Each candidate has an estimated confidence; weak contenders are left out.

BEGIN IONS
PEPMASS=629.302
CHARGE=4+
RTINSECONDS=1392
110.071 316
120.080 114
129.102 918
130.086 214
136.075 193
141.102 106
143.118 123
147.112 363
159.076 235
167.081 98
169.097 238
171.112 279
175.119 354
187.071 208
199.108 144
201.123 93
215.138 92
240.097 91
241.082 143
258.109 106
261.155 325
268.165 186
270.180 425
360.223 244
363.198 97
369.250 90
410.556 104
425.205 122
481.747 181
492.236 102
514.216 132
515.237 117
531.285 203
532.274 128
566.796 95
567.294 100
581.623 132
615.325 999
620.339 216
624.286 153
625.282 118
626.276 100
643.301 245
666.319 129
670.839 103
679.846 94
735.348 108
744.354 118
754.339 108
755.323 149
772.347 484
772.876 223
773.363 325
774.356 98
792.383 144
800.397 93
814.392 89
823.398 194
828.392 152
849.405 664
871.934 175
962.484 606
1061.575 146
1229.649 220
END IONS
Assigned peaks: y12 2+ 615.325, y8 849.405, y9 962.484, b6 772.347, internal VLG 270.180, y1 175.119, internal AV 171.112, b5 643.301, internal PA 169.097, internal TG 159.076, y15 2+ 772.876, y12 1229.649, y5 620.339, internal GE 187.071, y10 2+ 531.285, y16 2+ 823.398, internal PAV 268.165, y9 2+ 481.747, y17 2+ 871.934, b6-NH3 755.323, y10 1061.575, internal PT 199.108, y7 792.383, internal PTGEE 514.216, y17 3+ 581.623, internal AV-CO 143.118, y8 2+ 425.205, b5-H2O 625.282, a6 744.354, b4 515.237, b2-H2O 2+ 120.080, b6-H2O 754.339, internal QE 258.109, internal PA-CO 141.102, y12 3+ 410.556, y13-H2O 2+ 670.839, y4 492.236, y11 2+ isotope 567.294, b5-NH3 626.276, y3 363.198, y11 2+ 566.796, y13 2+ 679.846, internal QE-H2O 240.097, y16-H2O 2+ 814.392
Candidate sequences: {"KQEEQEPTGEEPAVLGGDKESTR": 0.99}
PTMs: none; Theoretical neutral mass: 2513.1882 Da; From protein: DNA oxidative demethylase ALKBH2 (ALKBH2, Q6NS38); Residues: 16-38; Observed mass: 2513.179 Da

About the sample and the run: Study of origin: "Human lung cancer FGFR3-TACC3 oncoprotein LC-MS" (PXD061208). The biological source of the sample is Homo sapiens. The sample: strain: A549; material: cell lysate immunoprecipitate; genotype: FGFR3 overexpression; extract: anti-FLAG immunoprecipitation. The peptides result from digestion with trypsin. Measured on Orbitrap Exploris 480 (HCD).